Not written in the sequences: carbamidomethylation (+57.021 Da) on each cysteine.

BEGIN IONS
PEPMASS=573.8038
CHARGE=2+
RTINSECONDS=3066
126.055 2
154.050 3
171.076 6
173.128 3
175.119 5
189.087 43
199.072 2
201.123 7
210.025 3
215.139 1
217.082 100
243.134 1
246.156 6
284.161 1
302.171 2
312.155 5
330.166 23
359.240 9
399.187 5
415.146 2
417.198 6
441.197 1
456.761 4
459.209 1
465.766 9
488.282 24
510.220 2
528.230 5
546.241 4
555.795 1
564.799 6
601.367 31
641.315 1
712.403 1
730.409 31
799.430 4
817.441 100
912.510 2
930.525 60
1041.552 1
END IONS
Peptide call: SELSEIELAR
Certainty: almost certain, 99%
Other possibilities: n/a
PTMs: none | Calculated monoisotopic mass: 1145.5928 Da | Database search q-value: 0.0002 | Protein: Small nuclear ribonucleoprotein Sm D2 (smd2, O14036) | Protein positions: 10-19 | Order taken from the database: S1-E2
Ions assigned: internal LS-CO = 173.128, y1 = 175.119, a2 = 189.087, b2-H2O = 199.072, internal LS = 201.123, internal EL-CO = 215.139, b2 = 217.082, internal EL = 243.134, y2 = 246.156, a3 = 302.171, b3-H2O = 312.155, b3 = 330.166, y3 = 359.240, b4-H2O = 399.187, b4 = 417.198, y8-H2O²⁺ = 456.761, internal ELSE = 459.209, y8²⁺ = 465.766, y4 = 488.282, b5-H2O = 528.230, b5 = 546.241, precursor-H2O²⁺ = 564.799, y5 = 601.367, b6-H2O = 641.315, y6-H2O = 712.403, y6 = 730.409, y7-H2O = 799.430, y7 = 817.441, y8-H2O = 912.510, y8 = 930.525, y9-H2O = 1041.552

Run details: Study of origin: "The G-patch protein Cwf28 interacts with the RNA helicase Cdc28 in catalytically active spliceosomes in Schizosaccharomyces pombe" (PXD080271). Sample from Schizosaccharomyces pombe. Conditions of this sample: strain: h- cwf28-TAP::KanMX4; genotype: Cwf28 C-terminally TAP-tagged; material: tandem affinity purification eluate from cells; treatment: bait: Cwf28-TAP; medium: YE + 5S, 32 °C; extract: tandem affinity purification, tryptic digest. Proteolysis was carried out with trypsin. Data were collected with HCD fragmentation on LTQ Orbitrap Elite.